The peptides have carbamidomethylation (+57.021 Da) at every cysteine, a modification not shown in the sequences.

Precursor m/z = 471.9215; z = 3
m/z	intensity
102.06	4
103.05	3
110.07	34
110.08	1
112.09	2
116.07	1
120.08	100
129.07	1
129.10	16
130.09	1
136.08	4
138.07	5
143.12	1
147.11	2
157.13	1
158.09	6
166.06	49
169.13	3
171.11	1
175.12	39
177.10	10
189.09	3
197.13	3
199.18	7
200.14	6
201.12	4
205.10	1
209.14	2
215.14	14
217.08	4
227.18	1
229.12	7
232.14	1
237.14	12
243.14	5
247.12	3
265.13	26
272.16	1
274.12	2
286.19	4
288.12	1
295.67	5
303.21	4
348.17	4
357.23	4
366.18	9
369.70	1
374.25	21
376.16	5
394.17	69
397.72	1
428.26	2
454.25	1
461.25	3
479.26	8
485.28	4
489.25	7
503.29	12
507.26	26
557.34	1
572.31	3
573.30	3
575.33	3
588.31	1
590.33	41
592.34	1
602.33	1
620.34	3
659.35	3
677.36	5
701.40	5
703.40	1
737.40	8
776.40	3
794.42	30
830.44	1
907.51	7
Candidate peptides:
  [Formyl]-HVEILGFSEAKR (good, 90%)
Mods: formylation on the N-terminus
Monoisotopic mass: 1412.7412 Da
Precursor mass error: +1.0 ppm
Bonds covered: 11 of 11
Source protein: NACHT, LRR and PYD domains-containing protein 3 (Nlrp3, Q8R4B8)
Residues: 363-374
Precursor neutral mass: 1412.743 Da
Residues whose order the peaks leave open: none
Assigned peaks: 102.06 is imm. E; 110.07 is imm. H; 112.09 is imm. R-NH3; 120.08 is imm. F; 138.07 is a1+; 143.12 is internal LG-CO; 158.09 is y1-NH3+; 166.06 is b1+; 171.11 is internal LG; 175.12 is y1+; 177.10 is internal GF-CO; 189.09 is internal SE-CO; 199.18 is internal IL-CO; 200.14 is internal AK; 201.12 is internal VE-CO; 205.10 is internal GF; 215.14 is internal EI-CO; 217.08 is internal SE; 227.18 is internal IL; 229.12 is internal VE; 237.14 is a2+; 243.14 is internal EI; 247.12 is b2-H2O+; 265.13 is b2+; 286.19 is y2-NH3+; 288.12 is internal SEA; 295.67 is y5++; 303.21 is y2+; 357.23 is y3-NH3+; 366.18 is a3+; 374.25 is y3+; 376.16 is b3-H2O+; 394.17 is b3+; 397.72 is y7++; 454.25 is y8++; 479.26 is a4+; 485.28 is y4-H2O+; 489.25 is b4-H2O+; 503.29 is y4+; 507.26 is b4+; 572.31 is y5-H2O+; 573.30 is y5-NH3+; 590.33 is y5+; 602.33 is b5-H2O+; 620.34 is b5+; 659.35 is b6-H2O+; 677.36 is b6+; 737.40 is y6+; 794.42 is y7+; 907.51 is y8+

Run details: Sample from Mus musculus. Protease for the digest: trypsin. Spectra from Q Exactive HF, fragmentation method HCD.